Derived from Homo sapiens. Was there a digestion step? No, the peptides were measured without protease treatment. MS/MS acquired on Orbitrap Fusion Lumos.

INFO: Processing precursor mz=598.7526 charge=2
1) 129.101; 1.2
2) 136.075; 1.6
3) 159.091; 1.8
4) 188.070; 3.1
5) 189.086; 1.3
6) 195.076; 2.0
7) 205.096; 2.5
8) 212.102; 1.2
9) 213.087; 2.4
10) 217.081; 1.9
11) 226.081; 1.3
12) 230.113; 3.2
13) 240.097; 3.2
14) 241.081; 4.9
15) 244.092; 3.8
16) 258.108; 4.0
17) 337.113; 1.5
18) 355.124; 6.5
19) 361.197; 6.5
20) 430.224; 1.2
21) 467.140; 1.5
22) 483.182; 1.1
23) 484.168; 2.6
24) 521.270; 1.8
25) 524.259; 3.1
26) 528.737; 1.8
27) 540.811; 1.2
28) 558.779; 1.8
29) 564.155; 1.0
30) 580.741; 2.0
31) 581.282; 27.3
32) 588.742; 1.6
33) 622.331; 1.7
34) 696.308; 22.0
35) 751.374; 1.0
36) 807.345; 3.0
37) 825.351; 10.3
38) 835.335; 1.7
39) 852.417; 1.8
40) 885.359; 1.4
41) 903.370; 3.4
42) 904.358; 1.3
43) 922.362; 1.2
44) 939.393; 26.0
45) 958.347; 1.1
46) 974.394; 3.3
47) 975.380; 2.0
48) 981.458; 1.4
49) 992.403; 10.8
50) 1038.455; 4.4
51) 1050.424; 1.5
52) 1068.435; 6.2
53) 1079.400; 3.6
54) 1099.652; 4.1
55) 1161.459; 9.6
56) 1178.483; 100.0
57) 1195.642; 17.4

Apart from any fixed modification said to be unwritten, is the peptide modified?
The answer is no.

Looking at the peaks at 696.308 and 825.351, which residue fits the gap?
The step is 129.043; glutamate (E) has residue mass 129.043 and matches it.

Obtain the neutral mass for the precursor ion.
1195.491 Da, obtained as 2 × (m/z − 1.00728).

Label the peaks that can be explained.
136.075 Imm-Y, 159.091 Imm-W, 205.096 y1, 226.081 int EN-18, 230.113 a2, 240.097 b2-18, 241.081 b2-17, 244.092 int EN, 258.108 b2, 355.124 b3-17, 361.197 y2, 483.182 b4-18, 484.168 b4-17, 524.259 y3, 581.282 y4, 696.308 y5, 807.345 y6-18, 825.351 y6, 922.362 y7-17, 939.393 y7, 974.394 b8-18, 975.380 b8-17, 992.403 b8, 1050.424 y8-18, 1068.435 y8

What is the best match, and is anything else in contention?
1. QENEDGYRW (confidence 99%)

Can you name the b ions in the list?
b2 and b8.

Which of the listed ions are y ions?
y1, y2, y3, y4, y5, y6, y7 and y8.